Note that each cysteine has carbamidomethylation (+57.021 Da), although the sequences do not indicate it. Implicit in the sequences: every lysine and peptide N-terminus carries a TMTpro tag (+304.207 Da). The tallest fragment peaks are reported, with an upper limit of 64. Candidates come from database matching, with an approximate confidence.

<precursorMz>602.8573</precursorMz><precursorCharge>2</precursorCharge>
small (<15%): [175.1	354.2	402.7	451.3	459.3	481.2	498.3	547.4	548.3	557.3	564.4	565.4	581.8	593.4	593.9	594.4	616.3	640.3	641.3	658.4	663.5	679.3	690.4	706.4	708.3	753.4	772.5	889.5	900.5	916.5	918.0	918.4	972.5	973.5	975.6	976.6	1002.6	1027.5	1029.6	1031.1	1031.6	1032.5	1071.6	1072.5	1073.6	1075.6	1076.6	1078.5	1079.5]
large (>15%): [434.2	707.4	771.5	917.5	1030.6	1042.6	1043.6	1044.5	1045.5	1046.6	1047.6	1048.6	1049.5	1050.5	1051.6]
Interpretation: EICPLIR
Estimated probability: 99%
Elemental formula: C47[13C]7H94N12[15N]2O14S
Explained intensity: 29%
Bond coverage: 5 of 6
Annotated peaks: y1 +R (175.1), y4 +PLI (498.3), y5 +C (658.4), y6 +I (771.5), b1 +E (434.2), b2 +I (547.4), b3 +C (707.4), b5 +PL (917.5), b6 +I (1030.6), y4-NH3 (481.2), y5-H2O (640.3), y6-H2O (753.4), a3 (679.3), a5 (889.5), a6 (1002.6), p-H2O++ (593.9), b2 isotope (548.3), b3 isotope (708.3), y6 isotope (772.5)

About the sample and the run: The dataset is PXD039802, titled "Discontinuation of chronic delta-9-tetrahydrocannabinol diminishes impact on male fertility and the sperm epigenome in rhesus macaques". Organism(s): Macaca mulatta. Sample conditions: run type: fraction series; material: seminal fluid; mixed conditions: pre-THC, moderate THC, heavy THC and post-discontinuation samples plus pooled reference. Digestion protease: trypsin. Instrument = Orbitrap Fusion. The fragment scans are low resolution (about ±0.5 m/z).